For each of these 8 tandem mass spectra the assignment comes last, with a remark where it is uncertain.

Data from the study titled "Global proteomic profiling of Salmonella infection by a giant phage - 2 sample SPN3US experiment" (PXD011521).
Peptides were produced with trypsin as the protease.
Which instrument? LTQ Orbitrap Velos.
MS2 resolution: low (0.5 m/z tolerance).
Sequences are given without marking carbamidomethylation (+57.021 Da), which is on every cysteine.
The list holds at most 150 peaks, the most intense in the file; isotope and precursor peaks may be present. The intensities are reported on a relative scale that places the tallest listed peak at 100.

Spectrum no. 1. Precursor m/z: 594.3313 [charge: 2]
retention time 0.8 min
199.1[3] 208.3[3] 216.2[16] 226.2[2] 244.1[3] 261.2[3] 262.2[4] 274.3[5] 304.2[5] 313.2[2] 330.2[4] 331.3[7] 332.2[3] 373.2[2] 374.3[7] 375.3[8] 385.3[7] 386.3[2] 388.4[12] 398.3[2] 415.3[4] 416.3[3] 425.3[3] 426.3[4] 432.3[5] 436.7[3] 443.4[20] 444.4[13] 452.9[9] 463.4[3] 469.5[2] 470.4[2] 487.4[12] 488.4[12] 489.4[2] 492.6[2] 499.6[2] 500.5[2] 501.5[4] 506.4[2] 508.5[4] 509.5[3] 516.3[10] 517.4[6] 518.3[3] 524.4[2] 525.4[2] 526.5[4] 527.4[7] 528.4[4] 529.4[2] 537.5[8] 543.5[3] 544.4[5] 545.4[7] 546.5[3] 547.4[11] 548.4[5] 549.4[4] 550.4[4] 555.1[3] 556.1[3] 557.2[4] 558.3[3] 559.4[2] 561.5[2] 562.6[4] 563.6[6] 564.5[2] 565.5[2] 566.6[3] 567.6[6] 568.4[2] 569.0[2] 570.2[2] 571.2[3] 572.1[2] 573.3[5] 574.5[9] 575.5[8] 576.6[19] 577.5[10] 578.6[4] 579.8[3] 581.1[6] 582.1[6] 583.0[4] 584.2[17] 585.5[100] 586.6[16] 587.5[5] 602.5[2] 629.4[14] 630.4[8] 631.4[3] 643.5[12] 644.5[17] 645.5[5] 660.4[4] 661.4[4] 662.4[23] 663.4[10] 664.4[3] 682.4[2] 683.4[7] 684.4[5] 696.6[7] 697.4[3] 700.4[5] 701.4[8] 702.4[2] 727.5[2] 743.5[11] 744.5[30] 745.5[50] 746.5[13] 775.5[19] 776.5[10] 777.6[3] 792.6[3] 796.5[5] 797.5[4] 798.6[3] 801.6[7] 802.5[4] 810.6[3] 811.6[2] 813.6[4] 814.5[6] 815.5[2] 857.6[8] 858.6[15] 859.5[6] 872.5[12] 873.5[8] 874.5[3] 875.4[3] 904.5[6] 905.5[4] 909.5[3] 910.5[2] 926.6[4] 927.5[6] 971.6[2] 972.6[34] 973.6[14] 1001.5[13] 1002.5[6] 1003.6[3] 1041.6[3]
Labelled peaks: 261.2 (y2) | 374.3 (y3) | 487.4 (y4) | 643.5 (y6) | 744.5 (y7) | 857.6 (y8) | 972.6 (y9) | 216.2 (b2) | 545.4 (b5) | 701.4 (b7) | 814.5 (b8) | 927.5 (b9) | 1041.6 (b10) | 313.2 (b3-H2O) | 426.3 (b4-H2O) | 527.4 (b5-H2O) | 683.4 (b7-H2O) | 796.5 (b8-H2O) | 909.5 (b9-H2O) | 585.5 (p-H2O++) | 546.5 (b5 isotope) | 702.4 (b7 isotope) | 815.5 (b8 isotope) | 973.6 (y9 isotope)
Best match: NTN[Deamidated]ITGVIINK, probability 50%; else NTNITGVIIN[Deamidated]K, probability 25%
The doubt is over which residue is modified.

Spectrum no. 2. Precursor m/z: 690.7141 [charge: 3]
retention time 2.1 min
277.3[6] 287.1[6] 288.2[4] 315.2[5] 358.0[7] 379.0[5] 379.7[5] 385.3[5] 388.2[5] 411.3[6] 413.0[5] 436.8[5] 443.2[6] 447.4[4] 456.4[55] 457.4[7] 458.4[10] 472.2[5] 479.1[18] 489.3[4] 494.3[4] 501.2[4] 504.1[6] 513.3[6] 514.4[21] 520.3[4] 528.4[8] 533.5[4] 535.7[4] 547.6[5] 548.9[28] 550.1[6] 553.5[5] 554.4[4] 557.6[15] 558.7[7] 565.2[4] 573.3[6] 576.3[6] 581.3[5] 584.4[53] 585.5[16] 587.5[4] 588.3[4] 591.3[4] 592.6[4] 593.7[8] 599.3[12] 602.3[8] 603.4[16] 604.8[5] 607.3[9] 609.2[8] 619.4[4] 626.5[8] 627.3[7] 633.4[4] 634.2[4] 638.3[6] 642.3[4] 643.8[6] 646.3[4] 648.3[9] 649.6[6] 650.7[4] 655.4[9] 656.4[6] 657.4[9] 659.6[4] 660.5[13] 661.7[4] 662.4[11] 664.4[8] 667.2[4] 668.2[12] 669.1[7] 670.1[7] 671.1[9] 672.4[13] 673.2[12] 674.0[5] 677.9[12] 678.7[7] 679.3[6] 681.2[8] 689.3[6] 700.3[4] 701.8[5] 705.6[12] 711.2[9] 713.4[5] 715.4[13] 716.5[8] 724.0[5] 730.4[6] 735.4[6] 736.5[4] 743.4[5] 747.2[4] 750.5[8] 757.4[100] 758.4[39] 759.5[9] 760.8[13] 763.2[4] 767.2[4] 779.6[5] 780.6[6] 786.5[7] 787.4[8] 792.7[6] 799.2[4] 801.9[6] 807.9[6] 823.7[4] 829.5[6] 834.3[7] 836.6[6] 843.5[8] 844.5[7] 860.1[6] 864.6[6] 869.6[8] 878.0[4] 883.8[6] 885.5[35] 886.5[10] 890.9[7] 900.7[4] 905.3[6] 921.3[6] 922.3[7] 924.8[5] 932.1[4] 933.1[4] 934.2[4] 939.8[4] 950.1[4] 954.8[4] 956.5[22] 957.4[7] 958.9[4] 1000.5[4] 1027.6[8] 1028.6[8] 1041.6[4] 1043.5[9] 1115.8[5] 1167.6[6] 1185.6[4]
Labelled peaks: 456.4 (y4) | 603.4 (y5) | 757.4 (y7) | 885.5 (y8) | 1043.5 (y10) | 287.1 (b2) | 602.3 (b5) | 715.4 (b6) | 786.5 (b7) | 1027.6 (b10) | 514.4 (b10++) | 1185.6 (b12) | 593.7 (b12++) | 657.4 (b13++) | 648.3 (b13-H2O++) | 548.9 (b11-H2O++ or y11-H2O++) | 557.6 (y11++ or b11++) | 584.4 (b12-H2O++ or b5-H2O) | 956.5 (y9 or b9) | 457.4 (y4 isotope) | 716.5 (b6 isotope) | 758.4 (y7 isotope) | 886.5 (y8 isotope)
Best match: [Delta:H(2)C(2)]-IFSDLLAGLASAQPGFPLAR, probability 70%

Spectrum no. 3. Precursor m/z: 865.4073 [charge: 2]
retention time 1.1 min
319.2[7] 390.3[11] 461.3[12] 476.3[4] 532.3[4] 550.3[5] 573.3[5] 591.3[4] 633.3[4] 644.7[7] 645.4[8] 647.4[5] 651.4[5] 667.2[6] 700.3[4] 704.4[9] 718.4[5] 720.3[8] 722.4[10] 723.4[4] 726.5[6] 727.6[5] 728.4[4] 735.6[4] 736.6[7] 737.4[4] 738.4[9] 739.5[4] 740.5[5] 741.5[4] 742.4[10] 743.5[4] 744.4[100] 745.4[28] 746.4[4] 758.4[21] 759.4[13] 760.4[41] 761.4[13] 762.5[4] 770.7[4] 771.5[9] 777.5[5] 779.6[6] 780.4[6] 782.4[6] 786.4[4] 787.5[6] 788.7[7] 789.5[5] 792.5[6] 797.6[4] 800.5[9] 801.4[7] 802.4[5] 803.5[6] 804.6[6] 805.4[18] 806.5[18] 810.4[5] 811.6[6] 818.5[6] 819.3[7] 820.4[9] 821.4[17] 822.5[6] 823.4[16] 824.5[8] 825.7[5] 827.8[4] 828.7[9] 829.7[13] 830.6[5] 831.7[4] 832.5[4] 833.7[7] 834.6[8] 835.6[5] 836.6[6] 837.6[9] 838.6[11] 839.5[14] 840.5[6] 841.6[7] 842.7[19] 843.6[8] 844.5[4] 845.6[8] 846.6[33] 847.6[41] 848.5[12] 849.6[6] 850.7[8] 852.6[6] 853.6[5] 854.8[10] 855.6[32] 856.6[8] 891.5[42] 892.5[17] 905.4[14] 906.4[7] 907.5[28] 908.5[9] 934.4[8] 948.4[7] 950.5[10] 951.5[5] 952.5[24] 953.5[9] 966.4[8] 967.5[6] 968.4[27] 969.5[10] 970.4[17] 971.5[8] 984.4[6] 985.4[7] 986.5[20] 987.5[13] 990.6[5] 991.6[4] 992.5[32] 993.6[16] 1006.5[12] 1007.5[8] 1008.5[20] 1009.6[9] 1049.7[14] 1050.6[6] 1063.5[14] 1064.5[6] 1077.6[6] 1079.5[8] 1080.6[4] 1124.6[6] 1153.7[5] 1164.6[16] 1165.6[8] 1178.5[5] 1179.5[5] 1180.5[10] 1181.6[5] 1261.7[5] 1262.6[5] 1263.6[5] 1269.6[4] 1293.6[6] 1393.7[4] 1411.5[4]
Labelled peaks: nothing assigned
Best match: unidentified

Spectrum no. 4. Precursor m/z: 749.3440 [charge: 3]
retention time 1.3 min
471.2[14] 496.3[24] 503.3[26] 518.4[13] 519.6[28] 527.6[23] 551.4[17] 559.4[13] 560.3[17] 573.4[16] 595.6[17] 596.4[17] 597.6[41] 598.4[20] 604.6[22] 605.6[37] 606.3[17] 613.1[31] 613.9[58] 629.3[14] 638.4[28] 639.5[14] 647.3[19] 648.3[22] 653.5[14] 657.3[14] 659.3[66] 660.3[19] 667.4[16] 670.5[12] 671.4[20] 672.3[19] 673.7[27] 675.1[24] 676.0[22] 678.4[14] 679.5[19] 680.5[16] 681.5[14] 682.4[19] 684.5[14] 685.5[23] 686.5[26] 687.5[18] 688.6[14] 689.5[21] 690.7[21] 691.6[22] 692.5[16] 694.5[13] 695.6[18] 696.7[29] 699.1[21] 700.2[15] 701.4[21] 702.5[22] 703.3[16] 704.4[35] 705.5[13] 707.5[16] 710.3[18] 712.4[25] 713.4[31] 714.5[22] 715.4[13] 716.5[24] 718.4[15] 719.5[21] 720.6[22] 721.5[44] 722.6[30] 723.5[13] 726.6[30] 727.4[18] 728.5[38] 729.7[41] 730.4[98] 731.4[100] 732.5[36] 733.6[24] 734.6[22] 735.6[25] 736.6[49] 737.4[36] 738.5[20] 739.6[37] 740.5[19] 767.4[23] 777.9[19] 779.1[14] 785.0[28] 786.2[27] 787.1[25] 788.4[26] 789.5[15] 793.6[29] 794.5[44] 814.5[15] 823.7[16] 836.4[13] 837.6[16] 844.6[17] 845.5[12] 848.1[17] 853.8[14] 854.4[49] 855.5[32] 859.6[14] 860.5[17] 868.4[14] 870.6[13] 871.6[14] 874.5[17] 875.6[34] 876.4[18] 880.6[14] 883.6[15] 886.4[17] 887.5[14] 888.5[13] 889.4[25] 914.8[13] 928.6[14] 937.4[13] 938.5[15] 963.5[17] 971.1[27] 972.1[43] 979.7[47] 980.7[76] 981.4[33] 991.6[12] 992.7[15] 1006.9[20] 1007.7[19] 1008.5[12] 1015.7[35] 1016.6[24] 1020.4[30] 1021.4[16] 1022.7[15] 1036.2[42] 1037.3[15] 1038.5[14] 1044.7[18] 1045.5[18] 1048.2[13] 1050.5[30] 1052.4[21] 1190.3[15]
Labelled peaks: 551.4 (y5) | 638.4 (y6) | 767.4 (y7) | 854.4 (y8) | 613.9 (y11++) | 679.5 (y12++) | 729.7 (y13++) | 794.5 (y14++) | 981.4 (y17++) | 496.3 (b5) | 659.3 (b6) | 788.4 (b7) | 889.4 (b8) | 1020.4 (b9) | 639.5 (y6 isotope) | 660.3 (b6 isotope) | 789.5 (b7 isotope) | 855.5 (y8 isotope) | 1021.4 (b9 isotope)
Best match: GVEPIYETMP[Oxidation]GW[Oxidation]SESTFGVK, probability 35%; else GVEPIYETM[Oxidation]P[Oxidation]GWSESTFGVK, probability 35%; else GVEPIYETM[Oxidation]PGW[Oxidation]SESTFGVK, probability 5%
The doubt is over which residue is modified.

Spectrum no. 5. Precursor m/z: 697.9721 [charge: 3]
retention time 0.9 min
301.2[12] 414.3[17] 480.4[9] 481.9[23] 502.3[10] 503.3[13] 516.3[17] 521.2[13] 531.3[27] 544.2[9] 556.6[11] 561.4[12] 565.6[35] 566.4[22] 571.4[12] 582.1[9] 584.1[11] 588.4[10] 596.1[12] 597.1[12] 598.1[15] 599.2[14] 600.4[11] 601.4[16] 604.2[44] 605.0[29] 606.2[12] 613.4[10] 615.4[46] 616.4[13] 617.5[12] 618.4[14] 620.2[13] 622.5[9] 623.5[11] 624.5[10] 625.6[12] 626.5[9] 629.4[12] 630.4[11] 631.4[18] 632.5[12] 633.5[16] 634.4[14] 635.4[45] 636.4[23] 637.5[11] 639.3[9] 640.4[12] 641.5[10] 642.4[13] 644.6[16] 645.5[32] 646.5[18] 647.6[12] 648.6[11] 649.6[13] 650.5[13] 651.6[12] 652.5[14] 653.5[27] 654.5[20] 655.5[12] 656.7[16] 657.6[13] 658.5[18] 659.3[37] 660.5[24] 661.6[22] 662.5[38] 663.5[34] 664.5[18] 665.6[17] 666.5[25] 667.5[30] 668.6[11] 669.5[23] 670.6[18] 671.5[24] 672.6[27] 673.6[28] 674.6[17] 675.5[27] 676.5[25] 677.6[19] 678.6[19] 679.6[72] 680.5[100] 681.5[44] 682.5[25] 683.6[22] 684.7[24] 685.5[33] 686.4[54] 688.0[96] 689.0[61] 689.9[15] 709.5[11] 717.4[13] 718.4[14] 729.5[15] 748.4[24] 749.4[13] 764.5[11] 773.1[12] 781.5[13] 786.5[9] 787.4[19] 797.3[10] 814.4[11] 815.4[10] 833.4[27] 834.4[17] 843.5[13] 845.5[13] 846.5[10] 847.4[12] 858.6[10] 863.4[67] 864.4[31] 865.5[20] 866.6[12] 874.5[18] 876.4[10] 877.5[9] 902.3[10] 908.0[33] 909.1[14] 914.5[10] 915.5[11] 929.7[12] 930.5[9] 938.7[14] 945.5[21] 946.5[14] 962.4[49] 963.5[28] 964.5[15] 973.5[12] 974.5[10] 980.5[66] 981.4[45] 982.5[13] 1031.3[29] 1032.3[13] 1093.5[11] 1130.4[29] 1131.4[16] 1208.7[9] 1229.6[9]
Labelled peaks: 521.2 (y4) | 635.4 (y5) | 748.4 (y6) | 863.4 (y7) | 962.4 (y8) | 653.5 (y11++) | 717.4 (y13++) | 781.5 (y14++) | 874.5 (y16++) | 938.7 (y17++) | 659.3 (b6) | 787.4 (b8) | 902.3 (b9) | 1031.3 (b10) | 516.3 (b10++) | 1130.4 (b11) | 565.6 (b11++) | 1229.6 (b12) | 615.4 (b12++) | 729.5 (b14++) | 786.5 (b15++) | 843.5 (b16++) | 908.0 (b17++) | 973.5 (b18++) | 531.3 (b5 or y9++) | 636.4 (y5 isotope) | 749.4 (y6 isotope) | 864.4 (y7 isotope) | 963.5 (y8 isotope) | 1032.3 (b10 isotope) | 1131.4 (b11 isotope)
Best match: SEQN[Deamidated]AQGADEVVDLNNEMK, probability 45%; else SEQ[Deamidated]NAQGADEVVDLNNEMK, probability 25%; else SEQNAQ[Deamidated]GADEVVDLNNEMK, probability 25%
The doubt is over which residue is modified.

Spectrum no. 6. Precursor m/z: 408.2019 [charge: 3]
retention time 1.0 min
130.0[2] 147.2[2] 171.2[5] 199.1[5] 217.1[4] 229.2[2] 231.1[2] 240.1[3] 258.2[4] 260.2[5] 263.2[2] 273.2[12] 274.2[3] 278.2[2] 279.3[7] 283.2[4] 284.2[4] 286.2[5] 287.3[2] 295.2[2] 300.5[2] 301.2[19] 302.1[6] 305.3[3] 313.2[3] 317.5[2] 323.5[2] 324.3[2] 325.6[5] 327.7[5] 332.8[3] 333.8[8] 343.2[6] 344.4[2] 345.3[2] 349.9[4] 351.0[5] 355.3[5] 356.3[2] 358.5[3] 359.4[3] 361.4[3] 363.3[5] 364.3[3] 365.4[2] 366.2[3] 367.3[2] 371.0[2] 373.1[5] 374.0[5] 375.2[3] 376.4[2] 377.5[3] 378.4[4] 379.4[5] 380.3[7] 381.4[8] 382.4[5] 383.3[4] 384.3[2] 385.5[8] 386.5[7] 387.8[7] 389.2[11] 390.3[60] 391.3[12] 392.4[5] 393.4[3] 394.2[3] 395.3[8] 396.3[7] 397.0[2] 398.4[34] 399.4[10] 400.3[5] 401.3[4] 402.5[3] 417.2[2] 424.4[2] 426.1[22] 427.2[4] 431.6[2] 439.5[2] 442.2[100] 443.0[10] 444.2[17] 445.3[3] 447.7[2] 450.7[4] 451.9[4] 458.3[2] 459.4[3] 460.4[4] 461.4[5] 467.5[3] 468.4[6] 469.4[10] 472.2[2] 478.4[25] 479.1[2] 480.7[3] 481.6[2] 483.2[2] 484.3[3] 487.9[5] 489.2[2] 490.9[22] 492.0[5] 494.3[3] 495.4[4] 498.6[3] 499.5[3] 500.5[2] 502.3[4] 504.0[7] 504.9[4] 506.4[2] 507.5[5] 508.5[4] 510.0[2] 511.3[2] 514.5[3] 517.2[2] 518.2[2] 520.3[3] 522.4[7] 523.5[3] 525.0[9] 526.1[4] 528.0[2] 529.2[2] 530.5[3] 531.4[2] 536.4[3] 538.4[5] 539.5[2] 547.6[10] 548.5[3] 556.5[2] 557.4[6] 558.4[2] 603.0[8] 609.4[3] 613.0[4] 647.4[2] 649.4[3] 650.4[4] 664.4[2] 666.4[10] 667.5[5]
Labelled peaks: 147.2 (y1) | 260.2 (y2) | 666.4 (y5) | 333.8 (y5++) | 390.3 (y6++) | 469.4 (y8++) | 444.2 (b5) | 426.1 (y7++ or b5-H2O) | 445.3 (b5 isotope) | 667.5 (y5 isotope)
Best match: DGISALQM[Dioxidation]DIK, probability 90%
PTMs: dioxidation on M8; Share of listed intensity explained: 16%; Bond coverage: 5 of 10

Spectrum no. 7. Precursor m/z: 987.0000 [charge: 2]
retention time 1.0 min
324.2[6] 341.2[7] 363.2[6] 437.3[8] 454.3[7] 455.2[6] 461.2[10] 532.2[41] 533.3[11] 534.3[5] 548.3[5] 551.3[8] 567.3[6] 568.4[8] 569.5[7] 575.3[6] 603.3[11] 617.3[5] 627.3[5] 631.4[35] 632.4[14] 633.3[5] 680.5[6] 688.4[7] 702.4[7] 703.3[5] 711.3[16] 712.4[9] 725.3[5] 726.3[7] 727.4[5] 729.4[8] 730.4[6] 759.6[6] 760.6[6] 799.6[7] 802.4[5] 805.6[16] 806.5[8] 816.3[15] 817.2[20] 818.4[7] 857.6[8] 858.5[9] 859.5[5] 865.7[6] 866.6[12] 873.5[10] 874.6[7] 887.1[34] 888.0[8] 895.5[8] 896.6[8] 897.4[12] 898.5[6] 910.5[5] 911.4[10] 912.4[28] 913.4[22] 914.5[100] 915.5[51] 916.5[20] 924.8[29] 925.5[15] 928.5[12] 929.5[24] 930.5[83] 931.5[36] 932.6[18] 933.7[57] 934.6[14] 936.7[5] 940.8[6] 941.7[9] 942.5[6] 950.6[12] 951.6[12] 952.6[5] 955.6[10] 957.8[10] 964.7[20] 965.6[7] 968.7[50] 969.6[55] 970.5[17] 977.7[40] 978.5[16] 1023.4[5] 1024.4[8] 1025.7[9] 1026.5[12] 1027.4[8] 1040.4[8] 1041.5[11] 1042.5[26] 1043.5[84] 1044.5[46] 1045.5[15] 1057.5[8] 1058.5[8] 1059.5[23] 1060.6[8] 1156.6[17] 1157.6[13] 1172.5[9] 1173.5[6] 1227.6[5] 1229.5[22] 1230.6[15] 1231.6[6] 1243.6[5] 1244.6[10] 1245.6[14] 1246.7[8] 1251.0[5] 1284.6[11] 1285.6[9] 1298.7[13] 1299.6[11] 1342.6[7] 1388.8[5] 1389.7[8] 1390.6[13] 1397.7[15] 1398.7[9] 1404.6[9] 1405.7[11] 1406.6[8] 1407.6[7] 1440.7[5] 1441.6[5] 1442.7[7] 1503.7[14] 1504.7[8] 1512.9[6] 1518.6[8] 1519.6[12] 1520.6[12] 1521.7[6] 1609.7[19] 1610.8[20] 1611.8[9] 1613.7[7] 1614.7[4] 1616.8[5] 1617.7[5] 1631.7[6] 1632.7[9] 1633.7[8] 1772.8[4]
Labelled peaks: 461.2 (y4) | 532.2 (y5) | 631.4 (y6) | 930.5 (y9) | 1059.5 (y10) | 1245.6 (y12) | 1405.7 (y13) | 1519.6 (y14) | 1632.7 (y15) | 866.6 (y16++) | 341.2 (b3) | 454.3 (b4) | 568.4 (b5) | 914.5 (b8) | 1043.5 (b9) | 1156.6 (b10) | 1243.6 (b11) | 1342.6 (b12) | 1441.6 (b13) | 1512.9 (b14) | 912.4 (y9-H2O) | 1041.5 (y10-H2O) | 1042.5 (y10-NH3) | 1227.6 (y12-H2O) | 324.2 (b3-NH3) | 437.3 (b4-NH3) | 551.3 (b5-NH3) | 711.3 (b6-NH3) | 897.4 (b8-NH3) | 1026.5 (b9-NH3) | 1609.7 (b15-NH3) | 817.2 (y15++ or y8) | 977.7 (p-H2O++) | 533.3 (y5 isotope) | 632.4 (y6 isotope) | 712.4 (b6-NH3 isotope) | 898.5 (b8-NH3 isotope) | 915.5 (b8 isotope) | 931.5 (y9 isotope) | 1027.4 (b9-NH3 isotope) | 1044.5 (b9 isotope) | 1060.6 (y10 isotope) | 1157.6 (b10 isotope) | 1246.7 (y12 isotope) | 1406.6 (y13 isotope) | 1520.6 (y14 isotope) | 1610.8 (b15-NH3 isotope) | 1633.7 (y15 isotope)
Best match: QIVLNCGEEP[Oxidation]SVVANTVK, probability 45%

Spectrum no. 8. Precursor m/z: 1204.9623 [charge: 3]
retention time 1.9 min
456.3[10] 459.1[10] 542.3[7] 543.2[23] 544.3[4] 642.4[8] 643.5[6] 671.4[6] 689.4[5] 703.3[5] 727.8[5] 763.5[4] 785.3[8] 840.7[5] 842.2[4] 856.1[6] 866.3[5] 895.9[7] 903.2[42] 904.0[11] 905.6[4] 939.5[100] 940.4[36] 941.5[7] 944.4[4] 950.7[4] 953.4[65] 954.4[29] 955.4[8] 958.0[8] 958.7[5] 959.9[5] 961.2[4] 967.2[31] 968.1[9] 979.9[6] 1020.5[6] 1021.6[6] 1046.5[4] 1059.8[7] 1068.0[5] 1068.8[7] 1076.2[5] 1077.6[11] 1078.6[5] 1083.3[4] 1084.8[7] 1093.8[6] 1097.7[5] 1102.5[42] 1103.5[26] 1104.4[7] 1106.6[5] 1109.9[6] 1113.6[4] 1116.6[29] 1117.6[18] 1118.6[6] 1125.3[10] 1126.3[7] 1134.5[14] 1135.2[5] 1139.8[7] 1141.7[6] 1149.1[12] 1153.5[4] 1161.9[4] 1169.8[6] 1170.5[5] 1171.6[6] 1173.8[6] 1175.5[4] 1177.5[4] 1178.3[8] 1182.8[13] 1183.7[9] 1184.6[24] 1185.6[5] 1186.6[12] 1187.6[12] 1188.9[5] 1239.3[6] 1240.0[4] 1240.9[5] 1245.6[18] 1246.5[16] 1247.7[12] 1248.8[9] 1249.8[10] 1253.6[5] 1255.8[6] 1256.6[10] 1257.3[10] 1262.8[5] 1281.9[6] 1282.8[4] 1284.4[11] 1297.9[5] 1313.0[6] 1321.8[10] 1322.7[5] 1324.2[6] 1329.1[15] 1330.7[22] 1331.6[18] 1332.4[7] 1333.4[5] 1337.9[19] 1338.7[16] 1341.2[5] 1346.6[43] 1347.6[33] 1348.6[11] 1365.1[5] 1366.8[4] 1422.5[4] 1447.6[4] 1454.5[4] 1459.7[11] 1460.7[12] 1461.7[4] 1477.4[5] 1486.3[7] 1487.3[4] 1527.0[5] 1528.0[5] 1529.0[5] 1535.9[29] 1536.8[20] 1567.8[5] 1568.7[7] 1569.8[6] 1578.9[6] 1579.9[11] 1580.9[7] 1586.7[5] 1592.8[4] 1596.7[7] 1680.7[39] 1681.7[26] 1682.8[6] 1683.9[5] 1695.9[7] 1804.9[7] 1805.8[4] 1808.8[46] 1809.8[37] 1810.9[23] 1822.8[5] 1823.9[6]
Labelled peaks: 456.3 (y4) | 543.2 (y5) | 939.5 (y9) | 1102.5 (y10) | 1245.6 (y11) | 1346.6 (y12) | 1459.7 (y13) | 1804.9 (y16) | 903.2 (y16++) | 967.2 (y17++) | 1149.1 (y20++) | 1284.4 (y23++) | 1592.8 (y28++) | 542.3 (b5) | 689.4 (b6) | 1046.5 (b9) | 1567.8 (b14) | 1680.7 (b15) | 1808.8 (b16) | 953.4 (b17++) | 1077.6 (b19++) | 1134.5 (b20++) | 1256.6 (b22++) | 1337.9 (b23++) | 1486.3 (b26++) | 1535.9 (b27++) | 1184.6 (b21++ or y21++) | 1329.1 (b23-NH3++ or b23-H2O++) | 544.3 (y5 isotope) | 940.4 (y9 isotope) | 1103.5 (y10 isotope) | 1347.6 (y12 isotope) | 1460.7 (y13 isotope) | 1681.7 (b15 isotope) | 1805.8 (y16 isotope) | 1809.8 (b16 isotope)
Best match: VVTEIFEEVAEAHLIQPTFITE[Methyl]YPAEVSPLAR, probability 45%; else VVTEIFEEVAEAHLIQPTFITEYPAE[Methyl]VSPLAR, probability 40%
The doubt is over which residue is modified.